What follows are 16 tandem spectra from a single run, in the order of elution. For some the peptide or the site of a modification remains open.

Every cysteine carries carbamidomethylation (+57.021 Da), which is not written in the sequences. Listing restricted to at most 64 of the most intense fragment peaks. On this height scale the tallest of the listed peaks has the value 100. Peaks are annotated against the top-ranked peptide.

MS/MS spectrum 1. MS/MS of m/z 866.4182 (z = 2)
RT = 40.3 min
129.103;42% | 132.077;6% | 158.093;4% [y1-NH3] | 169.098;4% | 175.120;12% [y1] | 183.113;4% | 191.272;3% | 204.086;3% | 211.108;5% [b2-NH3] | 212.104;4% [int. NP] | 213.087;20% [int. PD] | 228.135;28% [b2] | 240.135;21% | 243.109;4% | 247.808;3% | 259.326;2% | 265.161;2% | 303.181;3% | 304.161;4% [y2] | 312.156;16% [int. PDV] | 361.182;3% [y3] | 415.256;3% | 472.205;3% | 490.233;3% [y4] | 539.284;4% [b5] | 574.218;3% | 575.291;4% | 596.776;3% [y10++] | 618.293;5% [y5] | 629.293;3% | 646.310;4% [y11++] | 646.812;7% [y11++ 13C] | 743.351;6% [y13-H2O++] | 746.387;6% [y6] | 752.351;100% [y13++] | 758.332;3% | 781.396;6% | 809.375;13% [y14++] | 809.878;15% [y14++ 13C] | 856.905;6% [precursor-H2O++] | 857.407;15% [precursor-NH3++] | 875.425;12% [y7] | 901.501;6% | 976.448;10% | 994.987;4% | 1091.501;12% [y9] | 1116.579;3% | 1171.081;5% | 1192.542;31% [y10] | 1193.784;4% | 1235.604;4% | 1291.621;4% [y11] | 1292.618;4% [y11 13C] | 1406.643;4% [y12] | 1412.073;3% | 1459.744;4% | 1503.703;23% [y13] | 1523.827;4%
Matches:
  INPDVTSEEKQEGER at M+1	99%

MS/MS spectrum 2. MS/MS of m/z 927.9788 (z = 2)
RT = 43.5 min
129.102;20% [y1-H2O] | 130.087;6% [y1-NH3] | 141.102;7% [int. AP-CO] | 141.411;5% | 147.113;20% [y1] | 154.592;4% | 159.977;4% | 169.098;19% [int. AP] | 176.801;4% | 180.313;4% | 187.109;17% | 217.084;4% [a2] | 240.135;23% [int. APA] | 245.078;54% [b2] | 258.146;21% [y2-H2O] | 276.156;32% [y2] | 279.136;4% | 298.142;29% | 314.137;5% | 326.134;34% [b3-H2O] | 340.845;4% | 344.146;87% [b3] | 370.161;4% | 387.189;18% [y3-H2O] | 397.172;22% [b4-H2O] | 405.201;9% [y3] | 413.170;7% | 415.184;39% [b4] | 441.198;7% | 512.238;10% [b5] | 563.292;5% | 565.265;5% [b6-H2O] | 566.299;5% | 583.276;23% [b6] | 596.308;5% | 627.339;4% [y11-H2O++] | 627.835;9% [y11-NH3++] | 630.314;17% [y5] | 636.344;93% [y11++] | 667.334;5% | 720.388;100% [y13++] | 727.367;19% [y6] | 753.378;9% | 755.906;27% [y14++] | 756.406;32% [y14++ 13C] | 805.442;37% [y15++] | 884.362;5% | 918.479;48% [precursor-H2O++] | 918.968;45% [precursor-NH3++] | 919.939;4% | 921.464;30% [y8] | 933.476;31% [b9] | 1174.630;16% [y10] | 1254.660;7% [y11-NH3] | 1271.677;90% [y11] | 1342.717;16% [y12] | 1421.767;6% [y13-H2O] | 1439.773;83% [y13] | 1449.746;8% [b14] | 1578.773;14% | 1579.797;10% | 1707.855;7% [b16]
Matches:
  EDVAPAPPRPPPPQEEK at M+1	99%

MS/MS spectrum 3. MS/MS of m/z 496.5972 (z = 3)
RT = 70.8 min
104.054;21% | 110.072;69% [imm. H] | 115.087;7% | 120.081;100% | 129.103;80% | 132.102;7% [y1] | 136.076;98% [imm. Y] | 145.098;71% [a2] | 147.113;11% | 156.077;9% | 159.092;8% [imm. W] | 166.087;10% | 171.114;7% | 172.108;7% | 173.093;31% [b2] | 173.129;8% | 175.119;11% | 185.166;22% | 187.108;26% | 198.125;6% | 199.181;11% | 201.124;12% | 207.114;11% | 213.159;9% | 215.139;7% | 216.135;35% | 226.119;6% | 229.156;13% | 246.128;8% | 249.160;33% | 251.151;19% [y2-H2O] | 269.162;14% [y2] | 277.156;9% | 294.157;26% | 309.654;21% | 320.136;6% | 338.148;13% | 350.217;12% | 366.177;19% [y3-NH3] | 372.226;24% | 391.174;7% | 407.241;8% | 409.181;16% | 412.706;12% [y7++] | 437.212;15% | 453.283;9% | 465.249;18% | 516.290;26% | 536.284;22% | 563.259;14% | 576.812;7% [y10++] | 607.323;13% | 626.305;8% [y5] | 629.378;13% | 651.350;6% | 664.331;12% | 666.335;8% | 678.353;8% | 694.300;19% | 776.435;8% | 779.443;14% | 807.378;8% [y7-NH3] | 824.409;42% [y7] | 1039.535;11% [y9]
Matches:
  TAYISKPTWGNHL	99%

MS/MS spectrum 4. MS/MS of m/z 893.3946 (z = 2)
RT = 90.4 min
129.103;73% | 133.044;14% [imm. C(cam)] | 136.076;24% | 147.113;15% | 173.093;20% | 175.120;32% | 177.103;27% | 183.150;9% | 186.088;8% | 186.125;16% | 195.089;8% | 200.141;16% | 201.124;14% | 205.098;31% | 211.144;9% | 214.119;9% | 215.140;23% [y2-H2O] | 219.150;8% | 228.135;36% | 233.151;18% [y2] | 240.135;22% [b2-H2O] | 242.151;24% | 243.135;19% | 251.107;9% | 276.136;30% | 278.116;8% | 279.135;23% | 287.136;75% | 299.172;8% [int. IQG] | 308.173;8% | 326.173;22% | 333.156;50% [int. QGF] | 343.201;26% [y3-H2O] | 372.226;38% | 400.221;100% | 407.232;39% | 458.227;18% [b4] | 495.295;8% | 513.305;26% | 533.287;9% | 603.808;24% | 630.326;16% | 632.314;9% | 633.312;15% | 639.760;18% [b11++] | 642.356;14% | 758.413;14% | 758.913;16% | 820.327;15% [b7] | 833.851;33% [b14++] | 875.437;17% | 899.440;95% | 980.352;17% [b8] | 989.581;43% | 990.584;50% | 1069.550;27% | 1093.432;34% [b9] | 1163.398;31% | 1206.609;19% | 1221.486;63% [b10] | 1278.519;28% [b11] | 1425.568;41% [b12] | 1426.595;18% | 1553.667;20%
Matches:
  KEAESCDCIQGFQLT	50%
  KEAESCDCLQGFQLT	50%
These differ only by I and L, which have the same mass.

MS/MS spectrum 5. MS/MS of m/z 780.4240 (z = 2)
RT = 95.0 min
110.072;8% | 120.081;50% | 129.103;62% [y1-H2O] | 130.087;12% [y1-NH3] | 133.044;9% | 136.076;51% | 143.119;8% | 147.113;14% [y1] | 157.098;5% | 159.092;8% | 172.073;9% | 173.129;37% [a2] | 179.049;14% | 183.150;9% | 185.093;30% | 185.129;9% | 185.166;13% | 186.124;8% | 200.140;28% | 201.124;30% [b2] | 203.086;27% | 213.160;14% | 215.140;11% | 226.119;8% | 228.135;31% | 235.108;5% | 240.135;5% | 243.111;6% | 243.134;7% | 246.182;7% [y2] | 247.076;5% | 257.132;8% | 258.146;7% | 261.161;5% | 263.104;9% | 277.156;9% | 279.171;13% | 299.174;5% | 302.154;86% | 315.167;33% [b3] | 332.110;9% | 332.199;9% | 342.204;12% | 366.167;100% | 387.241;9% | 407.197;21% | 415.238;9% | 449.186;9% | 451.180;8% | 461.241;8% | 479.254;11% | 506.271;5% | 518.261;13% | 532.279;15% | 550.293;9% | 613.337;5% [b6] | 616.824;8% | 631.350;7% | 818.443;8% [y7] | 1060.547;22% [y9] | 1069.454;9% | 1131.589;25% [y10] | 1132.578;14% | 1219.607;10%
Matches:
  SINLANQNVDMLVK at M+1	99%

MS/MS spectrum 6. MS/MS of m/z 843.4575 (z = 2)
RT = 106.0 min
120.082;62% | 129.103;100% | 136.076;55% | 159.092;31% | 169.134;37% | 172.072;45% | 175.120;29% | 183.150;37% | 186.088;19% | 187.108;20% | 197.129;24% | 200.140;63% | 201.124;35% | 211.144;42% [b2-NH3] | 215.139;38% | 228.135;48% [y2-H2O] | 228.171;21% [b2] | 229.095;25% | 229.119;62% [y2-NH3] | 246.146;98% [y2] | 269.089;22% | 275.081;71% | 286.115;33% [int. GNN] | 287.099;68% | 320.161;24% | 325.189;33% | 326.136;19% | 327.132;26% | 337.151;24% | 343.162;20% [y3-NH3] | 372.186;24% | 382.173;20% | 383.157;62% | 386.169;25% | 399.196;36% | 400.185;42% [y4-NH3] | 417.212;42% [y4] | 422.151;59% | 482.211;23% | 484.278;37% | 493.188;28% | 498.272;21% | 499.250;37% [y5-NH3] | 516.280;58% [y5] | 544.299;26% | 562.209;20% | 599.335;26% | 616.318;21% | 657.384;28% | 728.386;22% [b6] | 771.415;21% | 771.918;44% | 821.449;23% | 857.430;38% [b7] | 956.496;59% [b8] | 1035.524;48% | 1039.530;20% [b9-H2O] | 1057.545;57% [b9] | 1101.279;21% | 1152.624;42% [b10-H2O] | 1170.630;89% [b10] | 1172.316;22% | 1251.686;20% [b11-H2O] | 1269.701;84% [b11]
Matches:
  VKELEEEVTLVGNNL	99%

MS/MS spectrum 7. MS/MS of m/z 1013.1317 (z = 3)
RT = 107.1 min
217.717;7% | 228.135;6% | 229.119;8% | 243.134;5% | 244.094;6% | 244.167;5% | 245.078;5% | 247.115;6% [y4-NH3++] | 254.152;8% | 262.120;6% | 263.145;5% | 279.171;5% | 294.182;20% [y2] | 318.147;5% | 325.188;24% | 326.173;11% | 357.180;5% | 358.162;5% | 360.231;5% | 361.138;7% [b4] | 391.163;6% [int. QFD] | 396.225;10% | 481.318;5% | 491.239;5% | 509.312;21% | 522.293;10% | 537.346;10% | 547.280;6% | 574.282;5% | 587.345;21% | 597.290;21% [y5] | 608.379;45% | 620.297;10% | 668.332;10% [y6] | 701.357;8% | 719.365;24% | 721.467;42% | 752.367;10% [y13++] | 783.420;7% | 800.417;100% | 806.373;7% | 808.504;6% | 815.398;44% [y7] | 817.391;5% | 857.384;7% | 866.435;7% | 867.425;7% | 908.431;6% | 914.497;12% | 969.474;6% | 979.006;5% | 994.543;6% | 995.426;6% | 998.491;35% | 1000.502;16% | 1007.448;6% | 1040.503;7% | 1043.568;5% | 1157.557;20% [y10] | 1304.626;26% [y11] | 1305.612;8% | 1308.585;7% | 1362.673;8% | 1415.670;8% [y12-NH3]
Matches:
  SASDLGQMKENQDEAQFDQVFASSEFK at M+1	85%

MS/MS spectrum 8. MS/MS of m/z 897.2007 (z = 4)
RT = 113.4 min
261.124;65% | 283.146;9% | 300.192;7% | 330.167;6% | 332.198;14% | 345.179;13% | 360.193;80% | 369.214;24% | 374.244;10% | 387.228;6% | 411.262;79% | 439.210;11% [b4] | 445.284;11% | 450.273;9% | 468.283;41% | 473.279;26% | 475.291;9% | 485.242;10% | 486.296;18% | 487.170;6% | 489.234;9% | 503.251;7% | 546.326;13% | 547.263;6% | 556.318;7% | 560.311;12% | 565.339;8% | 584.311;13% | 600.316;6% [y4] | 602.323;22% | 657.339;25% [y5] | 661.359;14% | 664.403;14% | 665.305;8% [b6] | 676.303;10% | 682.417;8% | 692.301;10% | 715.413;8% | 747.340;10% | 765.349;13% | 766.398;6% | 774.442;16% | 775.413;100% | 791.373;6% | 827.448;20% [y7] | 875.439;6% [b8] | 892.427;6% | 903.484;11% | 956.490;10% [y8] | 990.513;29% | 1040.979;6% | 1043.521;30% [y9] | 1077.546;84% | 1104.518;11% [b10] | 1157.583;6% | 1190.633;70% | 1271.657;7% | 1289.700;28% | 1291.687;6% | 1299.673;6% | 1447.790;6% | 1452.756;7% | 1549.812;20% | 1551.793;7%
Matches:
  GPHFPEPLNDPSDIEKLNQNANISEGLGYVYR at M+2	85%

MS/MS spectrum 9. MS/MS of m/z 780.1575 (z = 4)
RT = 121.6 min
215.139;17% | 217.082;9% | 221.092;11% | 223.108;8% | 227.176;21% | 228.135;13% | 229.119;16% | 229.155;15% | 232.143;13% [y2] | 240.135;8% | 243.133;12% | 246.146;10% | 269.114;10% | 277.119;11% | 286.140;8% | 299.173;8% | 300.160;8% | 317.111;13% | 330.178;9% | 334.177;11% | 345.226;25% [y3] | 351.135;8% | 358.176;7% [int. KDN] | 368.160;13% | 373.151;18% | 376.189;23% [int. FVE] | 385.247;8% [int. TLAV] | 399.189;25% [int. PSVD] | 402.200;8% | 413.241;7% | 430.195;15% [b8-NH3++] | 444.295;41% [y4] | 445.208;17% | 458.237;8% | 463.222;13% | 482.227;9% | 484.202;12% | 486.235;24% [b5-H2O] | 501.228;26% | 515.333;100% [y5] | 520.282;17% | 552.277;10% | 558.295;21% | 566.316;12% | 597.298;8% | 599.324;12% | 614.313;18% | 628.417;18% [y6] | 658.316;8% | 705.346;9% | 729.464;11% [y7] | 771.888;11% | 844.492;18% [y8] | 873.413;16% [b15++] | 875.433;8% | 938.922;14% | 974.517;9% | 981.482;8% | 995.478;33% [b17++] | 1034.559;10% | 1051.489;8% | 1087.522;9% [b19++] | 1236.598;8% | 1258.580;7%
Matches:
  GFVEAEKDNNLIYHDMIPSVDTLAVIGR at M+1	90%

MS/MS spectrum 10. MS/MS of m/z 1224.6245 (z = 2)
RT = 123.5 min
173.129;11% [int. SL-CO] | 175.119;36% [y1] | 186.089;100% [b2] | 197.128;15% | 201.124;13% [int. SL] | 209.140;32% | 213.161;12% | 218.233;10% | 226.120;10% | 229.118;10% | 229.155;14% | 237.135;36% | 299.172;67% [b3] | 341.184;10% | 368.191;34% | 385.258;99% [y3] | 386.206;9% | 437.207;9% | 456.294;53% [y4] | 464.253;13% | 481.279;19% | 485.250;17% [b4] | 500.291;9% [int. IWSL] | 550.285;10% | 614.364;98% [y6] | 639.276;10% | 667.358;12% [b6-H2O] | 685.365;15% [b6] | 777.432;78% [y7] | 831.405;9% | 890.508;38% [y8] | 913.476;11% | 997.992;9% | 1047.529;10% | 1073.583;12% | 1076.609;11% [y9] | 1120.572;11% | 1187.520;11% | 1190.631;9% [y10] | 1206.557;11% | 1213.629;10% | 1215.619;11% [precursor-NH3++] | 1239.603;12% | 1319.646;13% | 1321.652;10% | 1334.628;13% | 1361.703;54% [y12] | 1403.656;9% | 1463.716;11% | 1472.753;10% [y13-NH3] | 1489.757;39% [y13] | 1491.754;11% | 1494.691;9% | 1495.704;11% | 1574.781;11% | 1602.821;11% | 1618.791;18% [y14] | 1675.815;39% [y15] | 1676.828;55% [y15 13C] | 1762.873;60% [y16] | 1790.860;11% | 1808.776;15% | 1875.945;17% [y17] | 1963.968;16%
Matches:
  GQIWSLSGEQGNNWLYGTAPIR at M+1	99%

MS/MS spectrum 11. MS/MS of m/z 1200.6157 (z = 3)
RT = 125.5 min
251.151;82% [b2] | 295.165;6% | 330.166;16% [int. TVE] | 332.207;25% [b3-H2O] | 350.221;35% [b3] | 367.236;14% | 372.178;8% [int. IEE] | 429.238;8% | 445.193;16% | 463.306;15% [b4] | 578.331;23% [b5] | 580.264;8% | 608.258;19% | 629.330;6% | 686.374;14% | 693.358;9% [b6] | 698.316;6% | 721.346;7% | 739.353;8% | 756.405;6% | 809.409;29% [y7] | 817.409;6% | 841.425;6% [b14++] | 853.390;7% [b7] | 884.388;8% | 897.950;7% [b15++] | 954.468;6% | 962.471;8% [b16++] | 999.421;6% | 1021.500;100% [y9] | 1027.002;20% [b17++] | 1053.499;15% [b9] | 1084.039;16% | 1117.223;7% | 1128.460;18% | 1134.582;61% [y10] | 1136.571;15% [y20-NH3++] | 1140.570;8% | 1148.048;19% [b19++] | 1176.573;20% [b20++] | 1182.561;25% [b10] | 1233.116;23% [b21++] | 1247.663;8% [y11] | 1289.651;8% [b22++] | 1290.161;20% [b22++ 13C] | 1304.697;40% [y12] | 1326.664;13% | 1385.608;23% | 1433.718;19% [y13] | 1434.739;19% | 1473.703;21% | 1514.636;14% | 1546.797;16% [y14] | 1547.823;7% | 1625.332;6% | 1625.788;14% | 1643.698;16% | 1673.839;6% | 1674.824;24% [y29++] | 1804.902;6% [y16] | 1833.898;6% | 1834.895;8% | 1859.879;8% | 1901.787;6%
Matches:
  HIVLDDCTVEKIEELEELEGILPDGENSFKK at M+1	99%

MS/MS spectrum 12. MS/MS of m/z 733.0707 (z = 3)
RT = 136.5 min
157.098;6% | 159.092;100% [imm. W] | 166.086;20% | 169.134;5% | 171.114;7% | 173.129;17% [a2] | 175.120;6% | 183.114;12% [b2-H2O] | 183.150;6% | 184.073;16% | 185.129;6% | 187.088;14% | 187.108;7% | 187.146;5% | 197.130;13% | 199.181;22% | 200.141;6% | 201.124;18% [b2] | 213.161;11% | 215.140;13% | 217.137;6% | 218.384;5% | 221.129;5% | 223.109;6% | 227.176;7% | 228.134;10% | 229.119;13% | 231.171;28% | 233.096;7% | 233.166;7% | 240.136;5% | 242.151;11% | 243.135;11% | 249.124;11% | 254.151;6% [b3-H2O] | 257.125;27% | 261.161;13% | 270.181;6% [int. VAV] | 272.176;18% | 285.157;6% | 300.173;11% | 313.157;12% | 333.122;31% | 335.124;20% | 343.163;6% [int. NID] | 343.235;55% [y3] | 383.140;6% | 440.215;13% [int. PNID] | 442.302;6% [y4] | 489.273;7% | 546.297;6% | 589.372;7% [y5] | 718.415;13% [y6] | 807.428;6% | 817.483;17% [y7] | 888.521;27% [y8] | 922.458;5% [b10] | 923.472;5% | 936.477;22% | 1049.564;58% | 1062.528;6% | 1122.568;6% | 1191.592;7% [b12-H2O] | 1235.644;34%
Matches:
  VTAGPGPNIDWTVAVEFVPVK at M+1	90%

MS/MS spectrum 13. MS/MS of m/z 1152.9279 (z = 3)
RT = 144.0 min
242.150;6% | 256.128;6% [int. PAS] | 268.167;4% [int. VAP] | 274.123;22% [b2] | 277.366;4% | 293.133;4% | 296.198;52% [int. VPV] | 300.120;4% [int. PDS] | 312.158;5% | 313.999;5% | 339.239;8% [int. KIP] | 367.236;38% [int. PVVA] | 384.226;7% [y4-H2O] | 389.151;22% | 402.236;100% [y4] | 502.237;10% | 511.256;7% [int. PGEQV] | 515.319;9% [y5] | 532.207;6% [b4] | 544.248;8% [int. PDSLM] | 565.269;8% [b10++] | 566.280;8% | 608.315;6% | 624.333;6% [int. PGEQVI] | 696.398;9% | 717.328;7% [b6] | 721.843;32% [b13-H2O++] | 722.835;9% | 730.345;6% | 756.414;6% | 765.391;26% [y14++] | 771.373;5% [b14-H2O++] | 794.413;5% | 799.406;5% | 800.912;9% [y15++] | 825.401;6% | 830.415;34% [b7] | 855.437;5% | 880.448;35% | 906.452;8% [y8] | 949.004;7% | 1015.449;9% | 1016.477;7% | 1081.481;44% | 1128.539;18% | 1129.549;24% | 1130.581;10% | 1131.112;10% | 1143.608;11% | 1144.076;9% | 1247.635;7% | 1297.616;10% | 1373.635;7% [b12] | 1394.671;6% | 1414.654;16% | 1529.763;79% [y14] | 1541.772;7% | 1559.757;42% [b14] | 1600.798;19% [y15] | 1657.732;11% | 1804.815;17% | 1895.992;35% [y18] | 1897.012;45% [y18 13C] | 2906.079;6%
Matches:
  ICEEGKIPDSLMSVPVVAPGEQVIEMMIPASK at M+2	90%

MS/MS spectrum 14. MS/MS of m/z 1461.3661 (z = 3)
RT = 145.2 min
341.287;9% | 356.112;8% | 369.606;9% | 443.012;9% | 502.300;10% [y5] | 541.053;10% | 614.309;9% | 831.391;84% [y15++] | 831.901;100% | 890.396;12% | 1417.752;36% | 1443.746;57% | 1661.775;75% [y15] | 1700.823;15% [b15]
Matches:
  SPIYHLDGFNCALVIFQGDEDEVVPPNQAQMMFDAVNAK at M+2	60%

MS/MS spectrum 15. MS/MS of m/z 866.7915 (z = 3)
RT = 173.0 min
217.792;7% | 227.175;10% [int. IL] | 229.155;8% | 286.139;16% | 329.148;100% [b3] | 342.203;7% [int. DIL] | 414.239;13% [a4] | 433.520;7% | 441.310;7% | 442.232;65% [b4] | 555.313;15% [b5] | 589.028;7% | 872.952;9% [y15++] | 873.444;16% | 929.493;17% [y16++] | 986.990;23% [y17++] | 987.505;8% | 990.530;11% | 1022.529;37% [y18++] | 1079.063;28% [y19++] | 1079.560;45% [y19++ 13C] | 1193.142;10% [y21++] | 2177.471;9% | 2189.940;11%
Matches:
  [+43.0058]-AVDILADIIQNSTLGEAEIERER	40%

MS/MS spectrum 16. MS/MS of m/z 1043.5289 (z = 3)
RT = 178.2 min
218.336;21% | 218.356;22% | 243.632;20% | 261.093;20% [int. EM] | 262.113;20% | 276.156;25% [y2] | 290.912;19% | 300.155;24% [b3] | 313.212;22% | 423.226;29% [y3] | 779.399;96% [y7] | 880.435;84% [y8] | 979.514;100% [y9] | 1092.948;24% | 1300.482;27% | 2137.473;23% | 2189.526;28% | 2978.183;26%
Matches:
  LADAFETPSQQEMILVMELVTGGELFEK at M+3	60%

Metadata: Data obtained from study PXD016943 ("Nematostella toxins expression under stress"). In terms of species, the sample is from Nematostella vectensis. Sample conditions: material: whole polyps (3 females pooled); strain: North Carolina population; treatment: control (20 °C, normal conditions). Proteins were subjected to digestion with trypsin. Instrument = Q Exactive; fragmentation = HCD.